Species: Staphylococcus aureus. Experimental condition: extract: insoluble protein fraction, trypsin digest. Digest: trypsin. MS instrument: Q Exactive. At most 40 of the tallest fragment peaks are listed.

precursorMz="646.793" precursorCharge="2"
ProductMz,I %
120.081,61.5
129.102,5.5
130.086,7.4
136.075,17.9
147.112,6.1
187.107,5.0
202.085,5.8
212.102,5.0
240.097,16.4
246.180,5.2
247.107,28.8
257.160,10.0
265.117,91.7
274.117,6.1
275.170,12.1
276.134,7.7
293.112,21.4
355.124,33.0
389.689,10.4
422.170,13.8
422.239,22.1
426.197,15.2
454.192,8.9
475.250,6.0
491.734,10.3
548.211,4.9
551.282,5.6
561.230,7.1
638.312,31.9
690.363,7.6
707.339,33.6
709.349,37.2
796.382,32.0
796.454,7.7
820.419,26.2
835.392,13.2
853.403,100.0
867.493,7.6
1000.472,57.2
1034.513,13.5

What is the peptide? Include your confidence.
EYFGSASEFQK
Confidence: 0.99

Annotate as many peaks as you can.
immonium F: 120.081
y1-18: 129.102
y1-17: 130.086
immonium Y: 136.075
y1: 147.112
y2-18: 257.160
a2: 265.117
y2: 275.170
internal FQ: 276.134
b2: 293.112
y7-18^2: 389.689
b3-18: 422.170
y3: 422.239
y9-18^2: 491.734
y4: 551.282
y5: 638.312
y6: 709.349
y7: 796.382
y8-18: 835.392
y8: 853.403
y9: 1000.472